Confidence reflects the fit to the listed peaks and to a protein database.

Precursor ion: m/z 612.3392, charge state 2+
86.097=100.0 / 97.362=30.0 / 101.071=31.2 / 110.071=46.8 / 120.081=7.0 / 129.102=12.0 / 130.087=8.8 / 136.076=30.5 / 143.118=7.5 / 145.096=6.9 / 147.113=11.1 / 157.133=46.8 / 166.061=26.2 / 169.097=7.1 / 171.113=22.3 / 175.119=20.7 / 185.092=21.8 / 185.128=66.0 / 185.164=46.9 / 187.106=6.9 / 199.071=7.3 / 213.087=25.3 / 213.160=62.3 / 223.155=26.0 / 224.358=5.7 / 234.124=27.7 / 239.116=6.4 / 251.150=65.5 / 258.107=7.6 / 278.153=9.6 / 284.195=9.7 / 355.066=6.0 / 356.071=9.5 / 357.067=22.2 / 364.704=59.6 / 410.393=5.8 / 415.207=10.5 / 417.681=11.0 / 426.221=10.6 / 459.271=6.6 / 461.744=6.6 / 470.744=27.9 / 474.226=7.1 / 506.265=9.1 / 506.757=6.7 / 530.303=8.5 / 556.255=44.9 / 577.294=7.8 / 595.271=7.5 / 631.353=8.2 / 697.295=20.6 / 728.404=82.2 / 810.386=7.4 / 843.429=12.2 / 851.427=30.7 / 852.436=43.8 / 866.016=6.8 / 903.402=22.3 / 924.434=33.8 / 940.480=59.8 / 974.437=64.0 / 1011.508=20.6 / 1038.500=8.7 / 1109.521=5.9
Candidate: VLAPDPTAAAAAR
Assignment confidence: near certain
Alternative assignments: none
PTMs: none
Intensity explained: 36%
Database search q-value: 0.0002
From protein: 3-deoxy-D-manno-octulosonic-acid transferase-like protein (Pden_2093, A1B3U1)
Protein positions: 374-386
Species: Paracoccus denitrificans
Stretches of unproven order: V1-L2
Assignments:
86.10  imm L/I
175.12  y1+
185.16  a2+
213.16  b2+
284.20  b3+
364.70  y8++
459.27  y5+
461.74  y10-H2O++
470.74  y10++
506.27  y11++
530.30  y6+
631.35  y7+
728.40  y8+
843.43  y9+
940.48  y10+
1011.51  y11+

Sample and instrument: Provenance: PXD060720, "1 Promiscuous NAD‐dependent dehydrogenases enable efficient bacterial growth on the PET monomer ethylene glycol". The sample originates from Paracoccus denitrificans SD1. Recorded for this sample: material: cells. The proteins were cleaved with trypsin. How were the spectra acquired? On Orbitrap Exploris 480, using HCD.